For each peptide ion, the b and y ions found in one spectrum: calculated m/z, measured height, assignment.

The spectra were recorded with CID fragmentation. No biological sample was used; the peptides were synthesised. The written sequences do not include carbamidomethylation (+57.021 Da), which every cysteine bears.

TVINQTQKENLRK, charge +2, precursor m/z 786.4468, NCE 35
303.214 : 5 [y2]
314.207 : 3 [b3]
394.243 : 1 [y6^2]
416.298 : 5 [y3]
428.250 : 5 [b4]
457.259 : 1 [b8^2]
458.272 : 1 [y7^2]
508.796 : 7 [y8^2]
530.341 : 35 [y4]
556.309 : 11 [b5]
572.825 : 3 [y9^2]
629.847 : 48 [y10^2]
635.344 : 1 [b11^2]
657.357 : 5 [b6]
659.383 : 67 [y5]
686.389 : 100 [y11^2]
713.394 : 89 [b12^2]
735.923 : 11 [y12^2]
785.415 : 1 [b7]
787.478 : 1 [y6]
913.510 : 5 [b8]
915.537 : 29 [y7]
1016.585 : 68 [y8]
1042.553 : 21 [b9]
1144.643 : 19 [y9]
1156.596 : 6 [b10]
1258.686 : 30 [y10]
1269.680 : 7 [b11]
1371.770 : 10 [y11]
1425.781 : 1 [b12]

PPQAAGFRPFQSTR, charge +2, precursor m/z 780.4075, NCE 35
276.167 : 6 [y2]
323.171 : 13 [b3]
363.199 : 8 [y3]
394.208 : 16 [b4]
413.222 : 5 [b8^2]
446.243 : 2 [y7^2]
465.246 : 17 [b5]
491.257 : 7 [y4]
519.778 : 5 [y8^2]
522.267 : 5 [b6]
535.283 : 5 [b10^2]
548.288 : 9 [y9^2]
583.807 : 7 [y10^2]
599.312 : 8 [b11^2]
619.325 : 7 [y11^2]
638.326 : 5 [y5]
669.336 : 12 [b7]
683.355 : 21 [y12^2]
693.352 : 15 [b13^2]
731.881 : 54 [y13^2]
735.378 : 100 [y6]
825.437 : 51 [b8]
891.480 : 3 [y7]
922.489 : 2 [b9]
1038.548 : 3 [y8]
1069.558 : 4 [b10]
1095.569 : 6 [y9]
1166.607 : 3 [y10]
1197.616 : 3 [b11]
1237.644 : 2 [y11]
1284.648 : 4 [b12]
1365.702 : 1 [y12]
1385.696 : 17 [b13]
1462.755 : 1 [y13]

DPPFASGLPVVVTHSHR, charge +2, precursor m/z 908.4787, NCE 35
310.140 : 1 [b3]
312.178 : 1 [y2]
399.210 : 1 [y3]
457.208 : 1 [b4]
467.764 : 1 [y8^2]
516.291 : 1 [y9^2]
528.245 : 1 [b5]
536.269 : 1 [y4]
572.833 : 1 [y10^2]
601.344 : 1 [y11^2]
615.277 : 1 [b6]
637.316 : 1 [y5]
644.860 : 1 [y12^2]
672.299 : 1 [b7]
680.378 : 1 [y13^2]
709.377 : 1 [b14^2]
736.385 : 1 [y6]
752.893 : 1 [b15^2]
753.912 : 1 [y14^2]
785.383 : 5 [b8]
802.439 : 3 [y15^2]
821.423 : 1 [b16^2]
835.453 : 1 [y7]
850.965 : 100 [y16^2]
882.436 : 1 [b9]
934.522 : 1 [y8]
981.504 : 1 [b10]
1031.574 : 10 [y9]
1080.572 : 1 [b11]
1144.659 : 1 [y10]
1179.641 : 1 [b12]
1201.680 : 1 [y11]
1280.688 : 1 [b13]
1288.712 : 1 [y12]
1359.749 : 1 [y13]
1417.747 : 1 [b14]
1504.779 : 1 [b15]
1506.818 : 1 [y14]
1603.870 : 1 [y15]
1641.838 : 1 [b16]

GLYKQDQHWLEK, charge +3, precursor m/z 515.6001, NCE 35
147.113 : 1 [y1]
171.113 : 4 [b2]
195.123 : 1 [y3^2]
276.155 : 4 [y2]
288.163 : 1 [y4^2]
295.668 : 1 [b5^2]
334.176 : 3 [b3]
353.182 : 1 [b6^2]
356.692 : 7 [y5^2]
389.239 : 7 [y3]
417.211 : 1 [b7^2]
420.722 : 16 [y6^2]
462.271 : 2 [b4]
478.235 : 1 [y7^2]
485.741 : 9 [b8^2]
542.265 : 5 [y8^2]
575.319 : 22 [y4]
578.780 : 6 [b9^2]
590.330 : 2 [b5]
606.312 : 24 [y9^2]
635.322 : 13 [b10^2]
687.844 : 100 [y10^2]
699.844 : 39 [b11^2]
705.357 : 56 [b6]
712.378 : 7 [y5]
744.386 : 1 [y11^2]
833.415 : 5 [b7]
840.436 : 1 [y6]
955.463 : 2 [y7]
970.474 : 2 [b8]
1083.522 : 2 [y8]
1156.553 : 1 [b9]
1211.617 : 1 [y9]
1269.637 : 1 [b10]

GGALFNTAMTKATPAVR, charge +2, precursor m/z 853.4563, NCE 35
274.187 : 2 [y2]
299.171 : 7 [b4]
345.224 : 4 [y3]
422.256 : 1 [y8^2]
442.277 : 78 [y4]
446.240 : 10 [b5]
523.295 : 5 [y10^2]
543.325 : 61 [y5]
560.283 : 4 [b6]
573.819 : 8 [y11^2]
582.298 : 3 [b12^2]
614.362 : 97 [y6]
630.840 : 36 [y12^2]
661.330 : 11 [b7]
681.348 : 2 [b14^2]
704.374 : 67 [y13^2]
732.367 : 11 [b8]
742.457 : 75 [y7]
766.401 : 5 [b16^2]
796.435 : 18 [y15^2]
824.946 : 7 [y16^2]
843.505 : 60 [y8]
863.408 : 5 [b9]
964.456 : 10 [b10]
974.545 : 100 [y9]
1045.582 : 89 [y10]
1092.551 : 11 [b11]
1146.630 : 72 [y11]
1163.588 : 41 [b12]
1260.673 : 65 [y12]
1264.635 : 48 [b13]
1361.688 : 1 [b14]
1407.741 : 28 [y13]
1432.725 : 3 [b15]
1520.825 : 1 [y14]
1531.794 : 13 [b16]

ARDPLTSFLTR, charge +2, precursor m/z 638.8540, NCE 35
228.146 : 8 [b2]
276.167 : 2 [y2]
277.158 : 1 [b5^2]
312.179 : 1 [y5^2]
343.172 : 46 [b3]
371.198 : 1 [b7^2]
389.251 : 3 [y3]
419.245 : 1 [y7^2]
440.225 : 2 [b4]
444.732 : 1 [b8^2]
467.771 : 4 [y8^2]
501.274 : 2 [b9^2]
525.285 : 4 [y9^2]
536.319 : 6 [y4]
551.798 : 3 [b10^2]
553.309 : 4 [b5]
603.336 : 4 [y10^2]
623.351 : 14 [y5]
654.357 : 3 [b6]
724.399 : 15 [y6]
741.389 : 4 [b7]
837.483 : 4 [y7]
888.457 : 10 [b8]
934.536 : 100 [y8]
1001.541 : 9 [b9]
1049.563 : 20 [y9]
1102.589 : 8 [b10]